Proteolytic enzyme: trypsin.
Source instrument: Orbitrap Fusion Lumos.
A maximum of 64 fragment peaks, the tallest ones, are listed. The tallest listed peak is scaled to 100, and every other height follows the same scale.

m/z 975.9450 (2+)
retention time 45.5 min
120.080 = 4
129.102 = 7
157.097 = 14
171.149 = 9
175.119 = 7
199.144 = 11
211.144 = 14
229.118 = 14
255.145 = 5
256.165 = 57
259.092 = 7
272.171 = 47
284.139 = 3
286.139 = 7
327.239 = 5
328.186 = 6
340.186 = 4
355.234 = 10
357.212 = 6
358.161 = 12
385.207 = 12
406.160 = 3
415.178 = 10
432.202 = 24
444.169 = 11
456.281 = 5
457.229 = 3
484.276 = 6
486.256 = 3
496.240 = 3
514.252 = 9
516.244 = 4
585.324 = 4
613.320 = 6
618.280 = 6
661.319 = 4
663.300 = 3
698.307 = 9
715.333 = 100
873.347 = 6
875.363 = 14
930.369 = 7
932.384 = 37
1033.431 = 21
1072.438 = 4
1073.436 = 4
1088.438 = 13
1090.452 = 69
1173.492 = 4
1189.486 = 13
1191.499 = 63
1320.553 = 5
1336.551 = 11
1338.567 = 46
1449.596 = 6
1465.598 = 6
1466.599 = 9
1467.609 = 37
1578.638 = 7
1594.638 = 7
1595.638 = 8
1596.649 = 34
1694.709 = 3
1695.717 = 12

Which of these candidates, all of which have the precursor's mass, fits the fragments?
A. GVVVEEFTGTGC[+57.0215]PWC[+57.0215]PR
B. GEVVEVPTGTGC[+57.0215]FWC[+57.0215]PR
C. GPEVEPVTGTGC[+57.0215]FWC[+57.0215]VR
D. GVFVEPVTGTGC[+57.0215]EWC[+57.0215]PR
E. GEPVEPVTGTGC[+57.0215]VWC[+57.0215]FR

A fits best.

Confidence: secure, 99%
Assignments:
- y1, 175.12
- y2, 272.17
- y3, 432.20
- y4, 618.28
- y5, 715.33
- y6, 875.36
- y7, 932.38
- y8, 1033.43
- y9, 1090.45
- y10, 1191.50
- y11, 1338.57
- y12, 1467.61
- y13, 1596.65
- y14, 1695.72
- b2, 157.10
- b3, 256.17
- b4, 355.23
- b5, 484.28
- b6, 613.32
- y2-NH3, 255.15
- y3-NH3, 415.18
- y5-NH3, 698.31
- y9-H2O, 1072.44
- y9-NH3, 1073.44
- y10-H2O, 1173.49
- y11-H2O, 1320.55
- y12-H2O, 1449.60
- y13-H2O, 1578.64
- a2, 129.10
- a4, 327.24
- a5, 456.28
- a6, 585.32
- int(VV-CO), 171.15
- int(VV), 199.14
- int(VE), 229.12
- int(EE), 259.09
- int(PW), 284.14
- int(VVE), 328.19
- int(VEE), 358.16
- int(EEF), 406.16
- int(C[+57.0215]PW), 444.17
- int(VVEE), 457.23
- imm F, 120.08